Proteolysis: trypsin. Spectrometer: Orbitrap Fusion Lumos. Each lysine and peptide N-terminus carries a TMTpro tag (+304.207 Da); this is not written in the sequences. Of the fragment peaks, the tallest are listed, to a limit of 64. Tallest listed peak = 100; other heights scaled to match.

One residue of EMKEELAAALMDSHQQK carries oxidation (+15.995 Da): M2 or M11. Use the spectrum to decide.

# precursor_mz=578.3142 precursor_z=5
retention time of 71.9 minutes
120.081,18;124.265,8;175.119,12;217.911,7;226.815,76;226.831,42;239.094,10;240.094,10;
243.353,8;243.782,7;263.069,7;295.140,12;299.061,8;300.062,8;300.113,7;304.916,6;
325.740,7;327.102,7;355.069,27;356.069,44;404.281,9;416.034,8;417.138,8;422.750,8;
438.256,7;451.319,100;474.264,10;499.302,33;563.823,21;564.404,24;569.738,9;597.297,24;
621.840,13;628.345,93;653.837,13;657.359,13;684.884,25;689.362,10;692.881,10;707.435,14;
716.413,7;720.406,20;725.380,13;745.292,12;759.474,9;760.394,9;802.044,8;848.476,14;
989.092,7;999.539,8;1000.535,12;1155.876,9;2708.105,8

The position is M11, as in EMKEELAAALM[+15.9949]DSHQQK. Ion(s) b3++ at 499.302, b5++ at 628.345 and b6++ at 684.884: match for M11, no match for M2.

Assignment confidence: 99%
Peak assignments: 451.319 [y1], 707.435 [y3], 422.750 [y4++], 597.297 [y7++], 653.837 [y8++], 689.362 [y9++], 760.394 [y11++], 499.302 [b3++], 563.823 [b4++], 628.345 [b5++], 684.884 [b6++], 720.406 [b7++], 621.840 [y8-CH4SO++], 657.359 [y9-CH4SO++], 263.069 [internal-M[+15.9949]D]